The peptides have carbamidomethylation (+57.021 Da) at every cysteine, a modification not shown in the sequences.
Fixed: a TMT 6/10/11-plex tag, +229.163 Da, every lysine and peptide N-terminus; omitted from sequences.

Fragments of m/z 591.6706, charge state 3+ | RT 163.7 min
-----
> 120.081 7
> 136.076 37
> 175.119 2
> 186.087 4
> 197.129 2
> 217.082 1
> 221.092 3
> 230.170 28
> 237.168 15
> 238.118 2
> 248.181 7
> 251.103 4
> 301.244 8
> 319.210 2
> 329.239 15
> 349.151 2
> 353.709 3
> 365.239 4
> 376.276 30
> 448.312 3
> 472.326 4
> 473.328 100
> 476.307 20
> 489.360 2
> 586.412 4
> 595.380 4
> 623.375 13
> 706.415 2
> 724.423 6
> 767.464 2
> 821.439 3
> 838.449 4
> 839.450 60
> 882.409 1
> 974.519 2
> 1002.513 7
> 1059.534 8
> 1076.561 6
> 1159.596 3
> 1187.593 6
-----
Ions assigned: y1 +K = 376.276; y2 +P = 473.328; y2^2 = 237.168; y3 +I = 586.412; b1 +V = 329.239; b2 +F = 476.307; b3 +F = 623.375; b4 +T = 724.423; b5 +D = 839.450; b6 +Y = 1002.513; b7 +G = 1059.534; b8 +Q = 1187.593; b4-18 = 706.415; b5-18 = 821.439; a1 = 301.244; a2 = 448.312; a3 = 595.380; a6 = 974.519; a8 = 1159.596; GQ internal = 186.087; TD internal = 217.082; YG internal = 221.092; YGQ internal = 349.151; imm(F) = 120.081; imm(Y) = 136.076; intact tag = 230.170
Suggested sequence: VFFTDYGQIPK
Est. probability: 0.99
Formula: C80[13C]8H131N15[15N]2O21
Theoretical neutral mass: 1771.9915 Da
Precursor error: -0.8 ppm
Matched intensity: 90%
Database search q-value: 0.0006
Source protein: Prolow-density lipoprotein receptor-related protein 1 (LRP1, Q07954)
Measured neutral mass: 1771.990 Da

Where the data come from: Taxon: Homo sapiens. Experimental condition: material: lung tissue; clinical group: never-smoker lung adenocarcinoma without EGFR or ALK alteration; extract: tryptic peptides, high-pH reversed-phase fraction, global proteome; fraction: 23. Cleaved with trypsin. Instrument: Q Exactive, HCD.